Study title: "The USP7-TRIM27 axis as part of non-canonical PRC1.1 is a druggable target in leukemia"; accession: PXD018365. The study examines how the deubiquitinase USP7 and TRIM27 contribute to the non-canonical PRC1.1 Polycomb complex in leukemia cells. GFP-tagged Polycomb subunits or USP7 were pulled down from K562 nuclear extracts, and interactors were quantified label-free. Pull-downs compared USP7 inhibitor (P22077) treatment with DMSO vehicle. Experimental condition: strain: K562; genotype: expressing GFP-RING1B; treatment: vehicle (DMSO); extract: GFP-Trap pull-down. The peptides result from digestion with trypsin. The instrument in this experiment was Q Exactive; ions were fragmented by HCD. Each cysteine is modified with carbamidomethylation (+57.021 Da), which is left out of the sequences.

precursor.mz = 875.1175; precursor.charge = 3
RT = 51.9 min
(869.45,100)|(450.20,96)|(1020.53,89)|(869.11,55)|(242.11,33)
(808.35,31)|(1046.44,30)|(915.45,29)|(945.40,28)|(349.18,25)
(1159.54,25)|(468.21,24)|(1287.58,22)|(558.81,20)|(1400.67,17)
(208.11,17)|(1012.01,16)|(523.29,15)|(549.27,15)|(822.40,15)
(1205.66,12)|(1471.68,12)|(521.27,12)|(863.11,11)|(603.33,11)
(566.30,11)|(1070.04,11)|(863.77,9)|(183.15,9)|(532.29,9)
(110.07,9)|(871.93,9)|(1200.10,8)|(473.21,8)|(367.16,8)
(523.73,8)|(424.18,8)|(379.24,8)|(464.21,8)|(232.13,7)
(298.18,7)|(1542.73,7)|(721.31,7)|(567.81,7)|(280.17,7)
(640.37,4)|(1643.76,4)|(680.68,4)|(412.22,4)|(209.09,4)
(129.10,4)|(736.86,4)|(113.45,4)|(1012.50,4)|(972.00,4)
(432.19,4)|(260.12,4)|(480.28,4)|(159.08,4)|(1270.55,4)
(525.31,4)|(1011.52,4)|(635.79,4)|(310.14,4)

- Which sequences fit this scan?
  {"QPTGTVPLSVTAALQLTHSQEDSSR": 0.99}

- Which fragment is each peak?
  [(349.18, "y(3)"), (464.21, "y(4)"), (721.31, "y(6)"), (808.35, "y(7)"), (945.40, "y(8)"), (473.21, "y(8)++"), (1046.44, "y(9)"), (523.73, "y(9)++"), (1159.54, "y(10)"), (1287.58, "y(11)"), (1400.67, "y(12)"), (1542.73, "y(14)"), (822.40, "y(15)++"), (871.93, "y(16)++"), (915.45, "y(17)++"), (972.00, "y(18)++"), (1020.53, "y(19)++"), (1070.04, "y(20)++"), (1270.55, "y(11)-NH3"), (635.79, "y(11)-NH3++"), (1011.52, "y(19)-H2O++"), (1012.01, "y(19)-NH3++"), (208.11, "b(2)-H2O"), (209.09, "b(2)-NH3"), (310.14, "b(3)-NH3"), (367.16, "b(4)-NH3"), (468.21, "b(5)-NH3"), (566.30, "b(6)-H2O"), (1205.66, "b(13)-H2O"), (869.11, "parent-H2O+++"), (869.45, "parent-NH3+++"), (159.08, "int TG"), (242.11, "int TGT-H2O"), (260.12, "int TGT"), (280.17, "int TVP-H2O"), (298.18, "int TVP"), (110.07, "imm(H)")]

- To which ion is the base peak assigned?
  m/z 869.45 is identified as parent-NH3+++, representing the whole peptide after loss of ammonia.